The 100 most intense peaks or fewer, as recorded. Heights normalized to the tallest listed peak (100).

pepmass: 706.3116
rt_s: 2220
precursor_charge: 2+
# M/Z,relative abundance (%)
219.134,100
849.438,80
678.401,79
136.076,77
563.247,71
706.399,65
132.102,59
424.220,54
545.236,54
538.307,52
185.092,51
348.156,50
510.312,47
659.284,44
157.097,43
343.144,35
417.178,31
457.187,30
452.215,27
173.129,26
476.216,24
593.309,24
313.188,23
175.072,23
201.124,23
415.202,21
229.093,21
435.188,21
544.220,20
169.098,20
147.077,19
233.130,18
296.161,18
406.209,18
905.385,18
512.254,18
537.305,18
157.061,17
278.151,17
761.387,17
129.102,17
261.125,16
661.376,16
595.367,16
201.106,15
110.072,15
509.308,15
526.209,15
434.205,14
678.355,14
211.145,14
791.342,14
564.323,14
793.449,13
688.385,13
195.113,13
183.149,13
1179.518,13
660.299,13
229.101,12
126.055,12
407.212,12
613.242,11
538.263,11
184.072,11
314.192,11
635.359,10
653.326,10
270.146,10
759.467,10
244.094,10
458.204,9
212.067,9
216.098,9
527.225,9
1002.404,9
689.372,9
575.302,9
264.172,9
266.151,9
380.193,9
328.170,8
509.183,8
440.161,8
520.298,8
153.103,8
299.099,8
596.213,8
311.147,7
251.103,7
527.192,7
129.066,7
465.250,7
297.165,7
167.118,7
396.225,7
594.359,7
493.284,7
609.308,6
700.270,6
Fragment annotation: 132.10 -> y1+, 136.08 -> Imm-Y, 157.10 -> a2+, 185.09 -> b2+, 201.12 -> y2-H2O+, 219.13 -> y2+, 343.14 -> int(PMN), 348.16 -> b3+, 417.18 -> b4-H2O+, 435.19 -> b4+, 457.19 -> int(PMNN), 476.22 -> int(PYSQ), 544.22 -> int(PMNNS), 545.24 -> b5-H2O+, 563.25 -> b5+, 660.30 -> b6+, 791.34 -> b7+, 905.39 -> b8+, 1002.40 -> b9-NH3+
ID: SPYSQPMNNSSSL [99%]
Elemental formula: C58H90N16O23S
Error: +0.1 ppm
Share of listed intensity explained: 35%
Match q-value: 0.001
Neutral mass: 1410.609 Da
Order taken from the database: S1-P2, N9-S11

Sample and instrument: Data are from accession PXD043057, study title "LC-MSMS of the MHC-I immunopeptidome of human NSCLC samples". In terms of species, the sample is from Homo sapiens. Sample details: material: lung tumor tissue; clinical group: non-small cell lung carcinoma; extract: MHC class I immunoprecipitation (W6/32), eluted peptides. The samples were not digested with a protease. The instrument in this experiment was orbitrap.